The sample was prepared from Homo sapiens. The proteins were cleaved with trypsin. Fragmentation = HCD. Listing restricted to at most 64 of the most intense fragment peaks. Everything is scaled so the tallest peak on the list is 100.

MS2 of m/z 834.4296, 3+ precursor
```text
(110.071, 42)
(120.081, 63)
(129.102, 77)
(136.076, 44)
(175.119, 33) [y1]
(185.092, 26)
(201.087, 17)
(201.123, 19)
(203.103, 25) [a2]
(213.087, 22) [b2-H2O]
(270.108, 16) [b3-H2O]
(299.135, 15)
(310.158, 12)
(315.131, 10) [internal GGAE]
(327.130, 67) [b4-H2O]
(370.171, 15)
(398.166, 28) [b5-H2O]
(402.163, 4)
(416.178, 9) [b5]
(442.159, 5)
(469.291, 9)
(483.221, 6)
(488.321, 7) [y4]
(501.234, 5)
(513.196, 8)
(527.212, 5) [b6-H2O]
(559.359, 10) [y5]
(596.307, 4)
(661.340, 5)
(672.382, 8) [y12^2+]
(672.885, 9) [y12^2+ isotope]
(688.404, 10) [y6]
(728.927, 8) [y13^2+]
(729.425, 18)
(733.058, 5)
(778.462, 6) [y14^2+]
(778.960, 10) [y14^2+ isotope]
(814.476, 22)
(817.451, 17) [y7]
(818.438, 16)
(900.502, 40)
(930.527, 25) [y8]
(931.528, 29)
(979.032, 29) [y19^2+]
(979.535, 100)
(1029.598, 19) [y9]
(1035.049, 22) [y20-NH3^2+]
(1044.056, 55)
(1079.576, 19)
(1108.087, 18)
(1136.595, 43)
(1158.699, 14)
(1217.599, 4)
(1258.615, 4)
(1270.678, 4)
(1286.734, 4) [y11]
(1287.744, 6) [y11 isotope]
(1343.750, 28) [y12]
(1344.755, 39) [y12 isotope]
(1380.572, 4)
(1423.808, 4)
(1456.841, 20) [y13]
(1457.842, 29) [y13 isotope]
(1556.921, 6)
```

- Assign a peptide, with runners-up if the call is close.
  1. ETGGAEGTGDAVLGEKVLEEALLSR (99%)